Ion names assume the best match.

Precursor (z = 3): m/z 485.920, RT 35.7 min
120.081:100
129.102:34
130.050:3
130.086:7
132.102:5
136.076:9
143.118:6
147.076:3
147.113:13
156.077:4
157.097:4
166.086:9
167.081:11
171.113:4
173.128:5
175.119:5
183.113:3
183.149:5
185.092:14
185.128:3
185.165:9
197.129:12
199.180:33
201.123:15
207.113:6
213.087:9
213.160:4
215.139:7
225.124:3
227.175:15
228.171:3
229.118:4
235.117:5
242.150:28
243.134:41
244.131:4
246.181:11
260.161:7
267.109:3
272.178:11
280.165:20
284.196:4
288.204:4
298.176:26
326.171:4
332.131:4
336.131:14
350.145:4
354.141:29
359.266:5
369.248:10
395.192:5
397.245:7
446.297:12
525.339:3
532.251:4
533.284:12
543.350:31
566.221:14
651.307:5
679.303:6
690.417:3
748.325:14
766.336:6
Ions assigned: [(120.081, "Imm-F"), (129.102, "y1-H2O"), (130.086, "y1-NH3"), (147.113, "y1"), (215.139, "y4-NH3++"), (228.171, "y2-H2O"), (246.181, "y2"), (272.178, "y5++"), (280.165, "PSL-H2O internal"), (298.176, "PSL internal"), (326.171, "PDL internal"), (336.131, "b3-H2O"), (350.145, "HPD internal"), (354.141, "b3"), (359.266, "y3"), (397.245, "PSLV internal"), (446.297, "y4"), (525.339, "y5-H2O"), (543.350, "y5"), (566.221, "b5"), (651.307, "a6"), (679.303, "b6"), (690.417, "y6"), (748.325, "b7-H2O"), (766.336, "b7")]
Sequence: SEHPDLSFPSLVK - confident
Modified residues: none; Matched intensity: 54%; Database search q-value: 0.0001; Cleavage: one end was not made by the enzyme

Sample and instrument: Recorded for this sample: organism: Alternaria alternata; material: resting conidia. Digested with trypsin. Instrument used: Q Exactive.